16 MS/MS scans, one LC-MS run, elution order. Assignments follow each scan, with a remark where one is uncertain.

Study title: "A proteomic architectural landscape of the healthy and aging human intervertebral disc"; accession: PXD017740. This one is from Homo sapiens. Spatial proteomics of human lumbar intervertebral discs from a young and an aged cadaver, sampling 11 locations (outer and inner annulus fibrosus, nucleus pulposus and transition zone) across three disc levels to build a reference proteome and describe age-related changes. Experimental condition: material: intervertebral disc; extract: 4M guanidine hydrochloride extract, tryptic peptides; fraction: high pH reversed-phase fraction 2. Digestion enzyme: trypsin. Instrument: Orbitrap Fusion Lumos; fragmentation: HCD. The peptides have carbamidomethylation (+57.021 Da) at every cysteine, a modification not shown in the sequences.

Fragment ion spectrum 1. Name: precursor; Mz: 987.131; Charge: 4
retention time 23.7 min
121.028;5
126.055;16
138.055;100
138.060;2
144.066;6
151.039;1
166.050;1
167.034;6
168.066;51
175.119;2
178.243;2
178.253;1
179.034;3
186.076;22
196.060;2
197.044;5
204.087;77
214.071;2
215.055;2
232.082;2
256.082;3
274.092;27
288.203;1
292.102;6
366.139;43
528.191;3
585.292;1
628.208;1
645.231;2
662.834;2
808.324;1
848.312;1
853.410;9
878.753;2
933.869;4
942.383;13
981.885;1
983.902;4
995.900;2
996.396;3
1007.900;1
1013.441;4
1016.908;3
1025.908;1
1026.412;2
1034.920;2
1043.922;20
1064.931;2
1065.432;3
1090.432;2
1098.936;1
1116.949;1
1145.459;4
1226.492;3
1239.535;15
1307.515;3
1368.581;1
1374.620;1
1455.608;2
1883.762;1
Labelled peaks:
175.119	y1
288.203	y2
585.292	y4
853.410	y7
1013.441	y8
1239.535	y10
1368.581	y11
1455.608	y12
808.324	y13²⁺
645.231	b6
628.208	b6-NH3
138.055	oxonium HexNAc fragment
144.066	oxonium HexNAc fragment
168.066	oxonium HexNAc-2H2O
186.076	oxonium HexNAc-H2O
204.087	oxonium HexNAc
274.092	oxonium NeuAc-H2O
292.102	oxonium NeuAc
366.139	oxonium HexHexNAc
528.191	oxonium Hex2HexNAc
942.383	Y0²⁺
1043.922	Y1²⁺
1116.949	Y1+Fuc²⁺
1145.459	Y2²⁺
1226.492	Y3²⁺
1307.515	Y4²⁺
1883.762	Y0
Best hit: GPN[Glycan:HexNAc4Hex5Fuc1NeuAc1]CSEPECPGNCHLR picked at isotope +2
Match confidence: 90%
Other candidates: none
Measured neutral mass: 3944.495 Da (M+2 peak)

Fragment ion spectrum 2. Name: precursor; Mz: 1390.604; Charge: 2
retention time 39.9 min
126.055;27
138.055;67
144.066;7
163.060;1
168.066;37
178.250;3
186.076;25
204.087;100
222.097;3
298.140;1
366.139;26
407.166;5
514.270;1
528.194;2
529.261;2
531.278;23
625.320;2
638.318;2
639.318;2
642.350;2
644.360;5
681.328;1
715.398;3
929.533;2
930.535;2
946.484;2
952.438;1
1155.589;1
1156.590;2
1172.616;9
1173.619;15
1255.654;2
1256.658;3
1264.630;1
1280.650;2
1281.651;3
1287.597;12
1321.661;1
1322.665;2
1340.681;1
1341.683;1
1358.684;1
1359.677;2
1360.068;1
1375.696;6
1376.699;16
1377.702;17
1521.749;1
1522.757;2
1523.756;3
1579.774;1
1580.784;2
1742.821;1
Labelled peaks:
531.278	y5
644.360	y6
715.398	y7
929.533	y9
529.261	b5
642.350	b6
625.320	b6-NH3
138.055	oxonium HexNAc fragment
144.066	oxonium HexNAc fragment
168.066	oxonium HexNAc-2H2O
186.076	oxonium HexNAc-H2O
204.087	oxonium HexNAc
366.139	oxonium HexHexNAc
528.194	oxonium Hex2HexNAc
1172.616	Y0
1375.696	Y1
1521.749	Y1+Fuc
298.140	PAE internal
930.535	y9 13C
1173.619	Y0 13C
1376.699	Y1 13C
1377.702	Y1 13C2
1522.757	Y1+Fuc 13C
1523.756	Y1+Fuc 13C2
Best hit: N[Glycan:HexNAc4Hex4Fuc1]ETLALPAESK picked at isotope +1
Match confidence: 90%
Other candidates: none
Measured neutral mass: 2779.193 Da (M+1 peak)

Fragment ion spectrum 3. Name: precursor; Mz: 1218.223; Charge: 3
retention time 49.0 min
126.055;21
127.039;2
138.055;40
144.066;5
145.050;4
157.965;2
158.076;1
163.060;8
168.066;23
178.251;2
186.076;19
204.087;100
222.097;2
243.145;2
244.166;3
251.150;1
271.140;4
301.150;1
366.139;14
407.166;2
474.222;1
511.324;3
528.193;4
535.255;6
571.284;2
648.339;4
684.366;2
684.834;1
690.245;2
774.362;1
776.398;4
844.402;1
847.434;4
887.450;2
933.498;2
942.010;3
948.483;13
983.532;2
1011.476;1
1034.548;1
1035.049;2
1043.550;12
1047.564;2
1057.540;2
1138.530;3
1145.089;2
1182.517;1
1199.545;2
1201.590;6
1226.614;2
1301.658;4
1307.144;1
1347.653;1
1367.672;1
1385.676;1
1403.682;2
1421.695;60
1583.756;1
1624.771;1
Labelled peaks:
244.166	y2
511.324	y5
251.150	b2
1057.540	b9
138.055	oxonium HexNAc fragment
144.066	oxonium HexNAc fragment
168.066	oxonium HexNAc-2H2O
186.076	oxonium HexNAc-H2O
204.087	oxonium HexNAc
366.139	oxonium HexHexNAc
528.193	oxonium Hex2HexNAc
942.010	Y0²⁺
1043.550	Y1²⁺
1145.089	Y2²⁺
1307.144	Y4²⁺
Best hit: LHINHNNLTESVGPLPK with an N-glycan of about 1769 Da, composition not settled, taking the precursor as the M+1 isotope peak
Match confidence: 90%
Other candidates: none
Measured neutral mass: 3651.647 Da

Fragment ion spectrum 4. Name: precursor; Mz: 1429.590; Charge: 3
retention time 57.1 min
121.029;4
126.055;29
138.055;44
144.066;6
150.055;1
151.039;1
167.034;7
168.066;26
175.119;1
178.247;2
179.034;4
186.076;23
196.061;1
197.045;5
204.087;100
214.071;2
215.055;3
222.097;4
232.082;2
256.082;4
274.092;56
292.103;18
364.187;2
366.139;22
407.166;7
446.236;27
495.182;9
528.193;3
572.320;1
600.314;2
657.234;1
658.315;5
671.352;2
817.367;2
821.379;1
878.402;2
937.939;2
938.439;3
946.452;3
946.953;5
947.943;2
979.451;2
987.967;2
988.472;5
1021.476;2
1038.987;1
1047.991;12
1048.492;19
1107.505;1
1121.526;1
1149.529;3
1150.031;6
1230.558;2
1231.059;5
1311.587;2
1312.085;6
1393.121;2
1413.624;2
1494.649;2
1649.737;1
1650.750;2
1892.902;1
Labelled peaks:
175.119	y1
446.236	y4
658.315	y6
821.379	y7
878.402	y8
979.451	y9
1107.505	y10
364.187	b3
600.314	b5
671.352	b6
572.320	a5
138.055	oxonium HexNAc fragment
144.066	oxonium HexNAc fragment
168.066	oxonium HexNAc-2H2O
186.076	oxonium HexNAc-H2O
204.087	oxonium HexNAc
366.139	oxonium HexHexNAc
528.193	oxonium Hex2HexNAc
946.452	Y0²⁺
1047.991	Y1²⁺
1149.529	Y2²⁺
1230.558	Y3²⁺
1311.587	Y4²⁺
946.953	Y0²⁺ 13C
1048.492	Y1²⁺ 13C
1150.031	Y2²⁺ 13C
1231.059	Y3²⁺ 13C
1312.085	Y4²⁺ 13C
Best hit: TVYVHANQTGYPDPSSR carrying about 2394 Da of N-glycan of unsettled composition, taking the precursor as the M+1 isotope peak
Match confidence: 90%
Other candidates: none
Measured neutral mass: 4285.748 Da

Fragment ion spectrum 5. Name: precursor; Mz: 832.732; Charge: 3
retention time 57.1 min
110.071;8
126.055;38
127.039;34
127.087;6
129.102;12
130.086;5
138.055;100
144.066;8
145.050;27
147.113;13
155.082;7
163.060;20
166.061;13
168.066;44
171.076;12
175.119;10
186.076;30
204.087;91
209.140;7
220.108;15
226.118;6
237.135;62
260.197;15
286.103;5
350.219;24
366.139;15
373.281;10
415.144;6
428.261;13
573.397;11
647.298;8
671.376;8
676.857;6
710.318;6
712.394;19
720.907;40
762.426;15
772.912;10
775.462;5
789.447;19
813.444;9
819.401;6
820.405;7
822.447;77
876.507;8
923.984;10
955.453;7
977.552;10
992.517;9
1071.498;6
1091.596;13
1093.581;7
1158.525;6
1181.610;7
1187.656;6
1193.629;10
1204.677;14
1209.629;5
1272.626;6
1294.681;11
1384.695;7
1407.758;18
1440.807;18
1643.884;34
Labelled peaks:
147.113	y1
260.197	y2
373.281	y3
573.397	y5
775.462	y7
876.507	y8
977.552	y9
1091.596	y10
1204.677	y11
671.376	y12²⁺
237.135	b2
350.219	b3
955.453	b9
1181.610	b11
129.102	y1-H2O
130.086	y1-NH3
1187.656	y11-NH3
209.140	a2
138.055	oxonium HexNAc fragment
144.066	oxonium HexNAc fragment
168.066	oxonium HexNAc-2H2O
186.076	oxonium HexNAc-H2O
204.087	oxonium HexNAc
366.139	oxonium HexHexNAc
720.907	Y0²⁺
822.447	Y1²⁺
923.984	Y2²⁺
1440.807	Y0
1643.884	Y1
110.071	Imm-H
Best hit: VHIN[Glycan:HexNAc2Hex4]TTSDSILLK picked at isotope +1
Match confidence: 90%
Other candidates: none
Measured neutral mass: 2495.174 Da (M+1 peak)

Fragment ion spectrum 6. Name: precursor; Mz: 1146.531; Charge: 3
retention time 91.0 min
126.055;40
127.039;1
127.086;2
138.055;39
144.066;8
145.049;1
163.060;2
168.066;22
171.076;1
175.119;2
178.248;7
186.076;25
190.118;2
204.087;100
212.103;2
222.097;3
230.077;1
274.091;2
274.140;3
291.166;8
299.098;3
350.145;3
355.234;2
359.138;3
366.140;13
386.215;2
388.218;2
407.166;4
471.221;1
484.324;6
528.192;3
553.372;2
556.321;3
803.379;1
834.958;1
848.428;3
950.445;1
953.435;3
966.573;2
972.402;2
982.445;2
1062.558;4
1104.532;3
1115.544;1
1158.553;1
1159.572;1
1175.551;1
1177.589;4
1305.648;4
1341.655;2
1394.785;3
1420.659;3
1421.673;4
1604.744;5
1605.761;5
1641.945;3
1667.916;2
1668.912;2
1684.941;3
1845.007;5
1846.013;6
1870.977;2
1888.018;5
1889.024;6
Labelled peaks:
355.234	b3
553.372	b5
966.573	b8
1394.785	b12
138.055	oxonium HexNAc fragment
144.066	oxonium HexNAc fragment
168.066	oxonium HexNAc-2H2O
186.076	oxonium HexNAc-H2O
204.087	oxonium HexNAc
366.140	oxonium HexHexNAc
528.192	oxonium Hex2HexNAc
1641.945	Y0
1845.007	Y1
1846.013	Y1 13C
Best hit: LLQVVYLHSNNITK, glycosylated (about 1794 Da of glycan, composition uncertain), taking the precursor as the M+2 isotope peak
Match confidence: 90%
Other candidates: none
Measured neutral mass: 3436.571 Da

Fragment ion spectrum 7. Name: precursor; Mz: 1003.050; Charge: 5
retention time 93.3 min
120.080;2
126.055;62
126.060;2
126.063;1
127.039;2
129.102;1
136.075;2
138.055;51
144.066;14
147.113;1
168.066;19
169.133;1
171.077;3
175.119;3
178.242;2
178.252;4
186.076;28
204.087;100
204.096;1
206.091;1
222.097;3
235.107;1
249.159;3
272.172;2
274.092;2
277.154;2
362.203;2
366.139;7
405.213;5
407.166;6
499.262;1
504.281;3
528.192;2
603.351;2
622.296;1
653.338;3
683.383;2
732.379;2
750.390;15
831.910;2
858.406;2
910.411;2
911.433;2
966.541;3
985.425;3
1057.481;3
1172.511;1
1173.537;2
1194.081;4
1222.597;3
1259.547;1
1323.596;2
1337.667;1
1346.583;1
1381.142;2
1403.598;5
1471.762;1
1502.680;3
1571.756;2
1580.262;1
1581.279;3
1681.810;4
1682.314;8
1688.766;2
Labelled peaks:
147.113	y1
362.203	y3
499.262	y4
653.338	y6
750.390	y7
910.411	y8
1057.481	y9
1172.511	y10
1259.547	y11
1346.583	y12
1403.598	y13
1502.680	y14
1688.766	y16
277.154	b2
405.213	b3
504.281	b4
603.351	b5
1471.762	b12
129.102	y1-H2O
732.379	y7-H2O
249.159	a2
138.055	oxonium HexNAc fragment
144.066	oxonium HexNAc fragment
168.066	oxonium HexNAc-2H2O
186.076	oxonium HexNAc-H2O
204.087	oxonium HexNAc
366.139	oxonium HexHexNAc
528.192	oxonium Hex2HexNAc
1580.262	Y0²⁺
1681.810	Y1²⁺
120.080	Imm-F
136.075	Imm-Y
1682.314	Y1²⁺ 13C
Best hit: YIQVVYLHNNNISVVGSSDFCPPGHNTK with an N-glycan of about 1851 Da, composition not settled, taking the precursor as the M+1 isotope peak
Match confidence: 90%
Other candidates: none
Measured neutral mass: 5010.214 Da

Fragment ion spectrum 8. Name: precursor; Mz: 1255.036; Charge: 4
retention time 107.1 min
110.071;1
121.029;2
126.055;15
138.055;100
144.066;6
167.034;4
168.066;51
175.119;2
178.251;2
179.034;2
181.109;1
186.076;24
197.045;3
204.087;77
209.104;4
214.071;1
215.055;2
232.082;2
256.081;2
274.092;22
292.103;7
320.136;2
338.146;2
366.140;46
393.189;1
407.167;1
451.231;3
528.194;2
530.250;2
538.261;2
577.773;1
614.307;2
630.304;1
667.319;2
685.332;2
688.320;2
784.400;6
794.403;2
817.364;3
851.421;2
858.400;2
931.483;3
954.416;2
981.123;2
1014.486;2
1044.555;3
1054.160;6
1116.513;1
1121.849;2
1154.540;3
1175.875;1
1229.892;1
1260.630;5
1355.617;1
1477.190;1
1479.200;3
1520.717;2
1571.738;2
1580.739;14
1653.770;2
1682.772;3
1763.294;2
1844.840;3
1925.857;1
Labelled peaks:
175.119	y1
393.189	y3
530.250	y4
688.320	y6
817.364	y7
954.416	y8
1154.540	y10
577.773	y10²⁺
209.104	b2
338.146	b3
451.231	b4
538.261	b5
685.332	b6
784.400	b7
1044.555	b9
1260.630	b11
320.136	b3-H2O
667.319	b6-H2O
181.109	a2
138.055	oxonium HexNAc fragment
144.066	oxonium HexNAc fragment
168.066	oxonium HexNAc-2H2O
186.076	oxonium HexNAc-H2O
204.087	oxonium HexNAc
274.092	oxonium NeuAc-H2O
292.103	oxonium NeuAc
366.140	oxonium HexHexNAc
528.194	oxonium Hex2HexNAc
1054.160	Y1³⁺
1121.849	Y2³⁺
1175.875	Y3³⁺
1229.892	Y4³⁺
1479.200	Y0²⁺
1580.739	Y1²⁺
1653.770	Y1+Fuc²⁺
1763.294	Y3²⁺
110.071	Imm-H
Best hit: HAELSFVFLTDGVTGN[Glycan:HexNAc4Hex5Fuc1NeuAc1]DSLHESAHSMR
Match confidence: 90%
Other candidates: none
Measured neutral mass: 5016.115 Da

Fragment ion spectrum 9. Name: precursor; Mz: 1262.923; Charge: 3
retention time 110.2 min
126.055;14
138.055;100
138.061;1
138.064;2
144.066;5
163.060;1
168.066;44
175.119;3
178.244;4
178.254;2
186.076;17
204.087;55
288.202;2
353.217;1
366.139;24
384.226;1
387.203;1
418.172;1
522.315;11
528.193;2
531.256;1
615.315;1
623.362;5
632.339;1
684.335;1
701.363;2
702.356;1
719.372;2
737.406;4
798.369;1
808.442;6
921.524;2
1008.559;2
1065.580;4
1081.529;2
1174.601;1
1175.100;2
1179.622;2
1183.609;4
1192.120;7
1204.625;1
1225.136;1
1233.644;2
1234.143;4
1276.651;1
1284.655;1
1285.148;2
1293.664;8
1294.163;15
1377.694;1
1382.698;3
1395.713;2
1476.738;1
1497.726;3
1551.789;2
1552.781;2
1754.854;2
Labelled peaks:
175.119	y1
288.202	y2
522.315	y4
623.362	y5
737.406	y6
808.442	y7
921.524	y8
1008.559	y9
1065.580	y10
1179.622	y11
1551.789	y15
632.339	b6
719.372	b7
1204.625	b12
353.217	b4-H2O
615.315	b6-NH3
701.363	b7-H2O
138.055	oxonium HexNAc fragment
144.066	oxonium HexNAc fragment
168.066	oxonium HexNAc-2H2O
186.076	oxonium HexNAc-H2O
204.087	oxonium HexNAc
366.139	oxonium HexHexNAc
528.193	oxonium Hex2HexNAc
1192.120	Y0²⁺
1293.664	Y1²⁺
1294.163	Y1²⁺ 13C
1552.781	y15 13C
Best hit: LGLSFNSISAVDNGSLANTPHLR plus an N-glycan near 1404 Da; its composition is open
Match confidence: 90%
Other candidates: none
Measured neutral mass: 3785.747 Da

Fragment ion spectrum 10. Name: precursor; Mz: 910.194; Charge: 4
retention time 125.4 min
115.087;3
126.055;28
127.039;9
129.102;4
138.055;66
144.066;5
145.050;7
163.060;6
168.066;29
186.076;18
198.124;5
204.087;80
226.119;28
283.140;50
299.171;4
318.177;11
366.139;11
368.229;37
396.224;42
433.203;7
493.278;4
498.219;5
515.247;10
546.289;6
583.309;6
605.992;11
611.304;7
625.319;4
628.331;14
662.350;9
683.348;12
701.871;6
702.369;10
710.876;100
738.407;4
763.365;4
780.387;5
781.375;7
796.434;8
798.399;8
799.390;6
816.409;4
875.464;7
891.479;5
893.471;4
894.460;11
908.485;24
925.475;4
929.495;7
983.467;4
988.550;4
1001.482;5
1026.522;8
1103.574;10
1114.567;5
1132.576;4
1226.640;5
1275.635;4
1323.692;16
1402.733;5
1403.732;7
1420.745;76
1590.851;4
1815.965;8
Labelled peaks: no assignments
Best hit: no confident match
Measured neutral mass: 3636.747 Da

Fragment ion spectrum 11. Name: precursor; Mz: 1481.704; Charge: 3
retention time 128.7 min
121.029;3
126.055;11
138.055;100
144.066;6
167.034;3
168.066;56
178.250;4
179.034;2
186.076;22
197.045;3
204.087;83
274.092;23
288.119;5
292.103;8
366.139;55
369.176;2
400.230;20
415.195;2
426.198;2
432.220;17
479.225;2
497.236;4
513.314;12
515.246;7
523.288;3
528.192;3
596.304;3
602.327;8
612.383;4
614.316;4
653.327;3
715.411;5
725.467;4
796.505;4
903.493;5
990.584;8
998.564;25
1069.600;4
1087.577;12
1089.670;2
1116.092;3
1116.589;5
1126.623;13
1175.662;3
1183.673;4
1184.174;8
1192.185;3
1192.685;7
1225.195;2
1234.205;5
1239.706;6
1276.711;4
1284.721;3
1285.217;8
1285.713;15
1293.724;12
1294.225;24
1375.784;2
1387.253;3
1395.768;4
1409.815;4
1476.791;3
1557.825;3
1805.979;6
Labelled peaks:
400.230	y4
513.314	y5
612.383	y6
725.467	y7
796.505	y8
990.584	y10
1375.784	y14
523.288	b5-NH3
1276.711	b12-H2O
138.055	oxonium HexNAc fragment
144.066	oxonium HexNAc fragment
168.066	oxonium HexNAc-2H2O
186.076	oxonium HexNAc-H2O
204.087	oxonium HexNAc
274.092	oxonium NeuAc-H2O
292.103	oxonium NeuAc
366.139	oxonium HexHexNAc
528.192	oxonium Hex2HexNAc
1192.185	Y0²⁺
1293.724	Y1²⁺
1192.685	Y0²⁺ 13C
1294.225	Y1²⁺ 13C
Best hit: QLINALQINNTAVGHALVLPAGR, glycosylated (about 2060 Da of glycan, composition uncertain)
Match confidence: 90%
Other candidates: none
Measured neutral mass: 4442.090 Da

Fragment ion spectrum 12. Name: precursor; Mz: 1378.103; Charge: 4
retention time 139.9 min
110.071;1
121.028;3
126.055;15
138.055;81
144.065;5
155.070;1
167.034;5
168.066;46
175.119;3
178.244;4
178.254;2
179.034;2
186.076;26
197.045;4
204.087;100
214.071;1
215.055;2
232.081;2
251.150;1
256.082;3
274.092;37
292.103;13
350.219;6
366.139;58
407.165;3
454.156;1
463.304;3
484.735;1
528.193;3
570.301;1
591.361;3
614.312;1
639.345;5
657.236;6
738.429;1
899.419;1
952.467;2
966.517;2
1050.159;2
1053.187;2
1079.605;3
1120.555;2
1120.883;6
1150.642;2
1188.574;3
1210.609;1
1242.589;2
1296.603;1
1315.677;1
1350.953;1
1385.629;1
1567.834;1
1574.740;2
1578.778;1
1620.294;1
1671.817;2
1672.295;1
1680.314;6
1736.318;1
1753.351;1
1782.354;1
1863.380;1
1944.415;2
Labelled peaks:
175.119	y1
639.345	y5
350.219	b3
463.304	b4
591.361	b5
738.429	b6
966.517	b8
1079.605	b9
1150.642	b10
138.055	oxonium HexNAc fragment
144.065	oxonium HexNAc fragment
168.066	oxonium HexNAc-2H2O
186.076	oxonium HexNAc-H2O
204.087	oxonium HexNAc
274.092	oxonium NeuAc-H2O
292.103	oxonium NeuAc
366.139	oxonium HexHexNAc
528.193	oxonium Hex2HexNAc
657.236	oxonium HexHexNAcNeuAc
1120.555	Y1³⁺
1578.778	Y0²⁺
1680.314	Y1²⁺
1753.351	Y1+Fuc²⁺
251.150	IH internal
110.071	Imm-H
1120.883	Y1³⁺ 13C
Best hit: VIHLQFNNIASITDDTFCKAN[Glycan:HexNAc4Hex5Fuc1NeuAc2]DTSYIR picked at isotope +2
Match confidence: 90%
Other candidates: none
Measured neutral mass: 5508.383 Da (M+2 peak)

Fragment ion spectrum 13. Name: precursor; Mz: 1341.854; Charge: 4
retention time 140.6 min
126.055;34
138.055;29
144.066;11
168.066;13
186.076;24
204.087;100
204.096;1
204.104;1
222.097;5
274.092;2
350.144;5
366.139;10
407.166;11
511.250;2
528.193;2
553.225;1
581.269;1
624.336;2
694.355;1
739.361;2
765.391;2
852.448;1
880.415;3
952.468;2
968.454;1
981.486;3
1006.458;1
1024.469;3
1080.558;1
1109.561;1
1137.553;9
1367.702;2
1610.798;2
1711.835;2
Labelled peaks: no assignments
Best hit: not identified
Measured neutral mass: 5363.387 Da

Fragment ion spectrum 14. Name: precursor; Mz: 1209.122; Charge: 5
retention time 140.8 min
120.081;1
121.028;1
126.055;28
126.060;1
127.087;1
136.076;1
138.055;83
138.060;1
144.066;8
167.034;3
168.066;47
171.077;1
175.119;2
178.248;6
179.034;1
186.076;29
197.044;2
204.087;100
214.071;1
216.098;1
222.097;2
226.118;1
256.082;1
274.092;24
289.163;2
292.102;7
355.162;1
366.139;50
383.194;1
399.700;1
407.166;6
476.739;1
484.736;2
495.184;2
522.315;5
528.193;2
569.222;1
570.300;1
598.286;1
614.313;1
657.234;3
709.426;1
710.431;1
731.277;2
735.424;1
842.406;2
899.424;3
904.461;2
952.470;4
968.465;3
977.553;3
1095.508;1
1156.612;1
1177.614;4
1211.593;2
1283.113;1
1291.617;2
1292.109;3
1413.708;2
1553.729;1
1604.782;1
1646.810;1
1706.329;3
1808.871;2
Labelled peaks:
175.119	y1
522.315	y4
735.424	y6
977.553	y8
1413.708	y12
1211.593	y21²⁺
1291.617	y22²⁺
138.055	oxonium HexNAc fragment
144.066	oxonium HexNAc fragment
168.066	oxonium HexNAc-2H2O
186.076	oxonium HexNAc-H2O
204.087	oxonium HexNAc
366.139	oxonium HexHexNAc
528.193	oxonium Hex2HexNAc
1604.782	Y0²⁺
1706.329	Y1²⁺
120.081	Imm-F
1292.109	y22²⁺ 13C
Best hit: INGTQICPNDLVAFHDFSSDLENVPHLR, glycosylated (about 2832 Da of glycan, composition uncertain), taking the precursor as the M+1 isotope peak
Match confidence: 90%
Other candidates: none
Measured neutral mass: 6040.574 Da

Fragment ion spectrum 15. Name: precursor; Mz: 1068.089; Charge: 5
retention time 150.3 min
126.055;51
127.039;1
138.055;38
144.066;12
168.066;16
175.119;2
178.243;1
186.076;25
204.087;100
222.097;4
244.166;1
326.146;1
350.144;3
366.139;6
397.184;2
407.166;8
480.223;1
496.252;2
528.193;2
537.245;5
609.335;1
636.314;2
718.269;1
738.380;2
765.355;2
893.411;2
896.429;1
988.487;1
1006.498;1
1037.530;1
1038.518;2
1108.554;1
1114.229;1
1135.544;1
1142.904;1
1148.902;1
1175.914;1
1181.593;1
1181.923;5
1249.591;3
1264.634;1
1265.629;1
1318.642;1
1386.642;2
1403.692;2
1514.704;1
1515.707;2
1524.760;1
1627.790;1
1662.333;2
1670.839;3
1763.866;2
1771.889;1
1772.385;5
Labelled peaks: no assignments
Best hit: not identified
Measured neutral mass: 5335.409 Da

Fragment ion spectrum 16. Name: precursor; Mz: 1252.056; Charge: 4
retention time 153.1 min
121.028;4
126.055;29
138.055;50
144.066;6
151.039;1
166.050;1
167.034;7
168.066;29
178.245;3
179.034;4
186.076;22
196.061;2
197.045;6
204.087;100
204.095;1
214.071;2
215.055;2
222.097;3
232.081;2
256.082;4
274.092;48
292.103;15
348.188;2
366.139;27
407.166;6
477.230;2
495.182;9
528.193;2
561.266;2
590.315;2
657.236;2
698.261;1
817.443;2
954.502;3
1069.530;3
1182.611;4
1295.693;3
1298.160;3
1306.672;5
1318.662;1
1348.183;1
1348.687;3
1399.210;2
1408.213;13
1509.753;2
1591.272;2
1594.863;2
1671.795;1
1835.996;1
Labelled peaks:
348.188	y3
477.230	y4
590.315	y5
817.443	y7
954.502	y8
1069.530	y9
1182.611	y10
1295.693	y11
1594.863	y13
1835.996	y15
561.266	b5
138.055	oxonium HexNAc fragment
144.066	oxonium HexNAc fragment
168.066	oxonium HexNAc-2H2O
186.076	oxonium HexNAc-H2O
204.087	oxonium HexNAc
274.092	oxonium NeuAc-H2O
292.103	oxonium NeuAc
366.139	oxonium HexHexNAc
528.193	oxonium Hex2HexNAc
657.236	oxonium HexHexNAcNeuAc
1306.672	Y0²⁺
1408.213	Y1²⁺
1509.753	Y2²⁺
1671.795	Y4²⁺
Best hit: AFENVTDLQWLILDHNLLENSK, glycosylated (about 2393 Da of glycan, composition uncertain)
Match confidence: 90%
Other candidates: none
Measured neutral mass: 5004.195 Da